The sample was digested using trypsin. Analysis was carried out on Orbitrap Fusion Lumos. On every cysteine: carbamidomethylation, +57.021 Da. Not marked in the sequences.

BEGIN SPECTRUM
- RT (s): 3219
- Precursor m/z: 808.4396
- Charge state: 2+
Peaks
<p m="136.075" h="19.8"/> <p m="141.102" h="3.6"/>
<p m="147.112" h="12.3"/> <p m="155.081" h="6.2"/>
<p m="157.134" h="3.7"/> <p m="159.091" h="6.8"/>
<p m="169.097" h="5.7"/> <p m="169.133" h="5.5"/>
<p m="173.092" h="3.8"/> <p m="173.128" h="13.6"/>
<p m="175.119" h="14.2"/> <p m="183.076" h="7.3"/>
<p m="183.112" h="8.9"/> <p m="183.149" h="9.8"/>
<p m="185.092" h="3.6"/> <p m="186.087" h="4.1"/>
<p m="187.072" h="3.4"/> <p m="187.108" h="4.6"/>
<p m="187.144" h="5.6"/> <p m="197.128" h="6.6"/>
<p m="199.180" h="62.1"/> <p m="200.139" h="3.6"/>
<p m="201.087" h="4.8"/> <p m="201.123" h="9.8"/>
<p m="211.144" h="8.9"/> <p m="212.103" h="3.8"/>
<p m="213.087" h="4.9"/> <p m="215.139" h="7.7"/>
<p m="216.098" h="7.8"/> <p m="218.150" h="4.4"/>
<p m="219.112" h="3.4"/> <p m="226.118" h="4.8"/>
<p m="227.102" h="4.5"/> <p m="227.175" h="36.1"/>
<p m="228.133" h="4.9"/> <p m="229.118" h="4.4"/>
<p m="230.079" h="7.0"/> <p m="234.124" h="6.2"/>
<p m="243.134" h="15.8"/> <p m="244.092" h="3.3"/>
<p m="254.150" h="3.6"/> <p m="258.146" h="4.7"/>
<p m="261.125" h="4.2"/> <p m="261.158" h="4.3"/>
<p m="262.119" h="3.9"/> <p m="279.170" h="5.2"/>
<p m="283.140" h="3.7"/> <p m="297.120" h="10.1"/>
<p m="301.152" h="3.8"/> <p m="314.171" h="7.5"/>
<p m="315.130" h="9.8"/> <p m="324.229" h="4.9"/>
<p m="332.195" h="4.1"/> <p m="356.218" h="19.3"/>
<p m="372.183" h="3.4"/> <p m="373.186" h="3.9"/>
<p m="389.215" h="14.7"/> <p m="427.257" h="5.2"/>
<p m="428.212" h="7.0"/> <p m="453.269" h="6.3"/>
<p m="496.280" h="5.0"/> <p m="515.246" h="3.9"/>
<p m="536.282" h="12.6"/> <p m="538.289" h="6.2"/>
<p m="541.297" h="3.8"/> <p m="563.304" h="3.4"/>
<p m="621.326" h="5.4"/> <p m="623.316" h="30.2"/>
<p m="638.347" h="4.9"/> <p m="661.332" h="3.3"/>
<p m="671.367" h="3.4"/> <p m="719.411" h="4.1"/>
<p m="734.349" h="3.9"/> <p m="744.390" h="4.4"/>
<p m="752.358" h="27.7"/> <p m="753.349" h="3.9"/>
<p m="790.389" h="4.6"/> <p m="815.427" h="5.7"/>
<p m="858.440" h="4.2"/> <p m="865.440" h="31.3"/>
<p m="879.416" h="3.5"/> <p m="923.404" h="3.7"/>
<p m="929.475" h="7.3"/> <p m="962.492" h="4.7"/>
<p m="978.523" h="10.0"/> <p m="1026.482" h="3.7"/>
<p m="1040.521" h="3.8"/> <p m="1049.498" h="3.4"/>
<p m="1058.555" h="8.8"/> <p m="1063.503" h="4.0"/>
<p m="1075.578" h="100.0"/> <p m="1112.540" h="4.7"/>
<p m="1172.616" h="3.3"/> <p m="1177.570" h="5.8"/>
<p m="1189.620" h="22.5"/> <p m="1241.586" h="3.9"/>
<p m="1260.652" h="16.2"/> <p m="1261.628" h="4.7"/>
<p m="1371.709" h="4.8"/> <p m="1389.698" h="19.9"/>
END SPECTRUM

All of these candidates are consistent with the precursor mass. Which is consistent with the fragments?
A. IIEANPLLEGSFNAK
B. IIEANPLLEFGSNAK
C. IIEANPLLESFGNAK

The answer is IIEANPLLESFGNAK, option C. Matched b and y ion counts: 17 for A, 17 for B and 19 for C.

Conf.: almost certain
Fragment assignments:
147.112  y1 +K
218.150  y2 +A
332.195  y3 +N
389.215  y4 +G
536.282  y5 +F
623.316  y6 +S
752.358  y7 +E
865.440  y8 +L
978.523  y9 +L
1075.578  y10 +P
538.289  y10++
1189.620  y11 +N
1260.652  y12 +A
1389.698  y13 +E
227.175  b2 +II
356.218  b3 +E
427.257  b4 +A
541.297  b5 +N
638.347  b6 +P
200.139  y2-H2O
201.123  y2-NH3
372.183  y4-NH3
734.349  y7-H2O
1058.555  y10-NH3
621.326  b6-NH3
199.180  a2
173.092  EA-CO internal
183.076  EA-H2O internal
183.149  PL-CO internal
186.087  AN internal
201.087  EA internal
211.144  PL internal
212.103  NP internal
215.139  IE-CO internal
243.134  IE internal
283.140  ANP internal
297.120  EAN-H2O internal
314.171  IEA internal
315.130  EAN internal
324.229  PLL internal
428.212  IEAN internal
453.269  PLLE internal